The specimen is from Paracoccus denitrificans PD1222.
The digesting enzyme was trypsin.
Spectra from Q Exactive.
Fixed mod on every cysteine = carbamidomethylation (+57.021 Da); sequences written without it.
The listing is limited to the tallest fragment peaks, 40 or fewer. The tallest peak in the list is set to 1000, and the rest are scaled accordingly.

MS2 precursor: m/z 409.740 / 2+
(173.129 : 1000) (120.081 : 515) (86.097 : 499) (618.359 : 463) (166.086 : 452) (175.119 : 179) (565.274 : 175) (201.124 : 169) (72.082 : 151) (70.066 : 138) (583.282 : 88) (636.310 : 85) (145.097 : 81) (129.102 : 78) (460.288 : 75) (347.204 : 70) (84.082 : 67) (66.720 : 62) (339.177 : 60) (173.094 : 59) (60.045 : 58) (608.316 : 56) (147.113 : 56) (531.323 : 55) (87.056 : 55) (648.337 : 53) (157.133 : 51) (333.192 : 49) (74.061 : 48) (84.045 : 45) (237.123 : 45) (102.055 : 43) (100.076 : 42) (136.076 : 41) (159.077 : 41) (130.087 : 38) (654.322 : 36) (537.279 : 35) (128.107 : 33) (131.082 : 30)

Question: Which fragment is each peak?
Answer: a1+ at 60.045, imm. T at 74.061, imm. L/I at 86.097, SA-CO internal at 131.082, AT-CO internal at 145.097, SA internal at 159.077, AT internal at 173.094, a2+ at 173.129, y1+ at 175.119, b2+ at 201.124, y3+ at 347.204, y4+ at 460.288, y5+ at 531.323, y6+ at 618.359

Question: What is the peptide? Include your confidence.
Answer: SISAIATR
Confidence: confident

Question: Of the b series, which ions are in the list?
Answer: b2.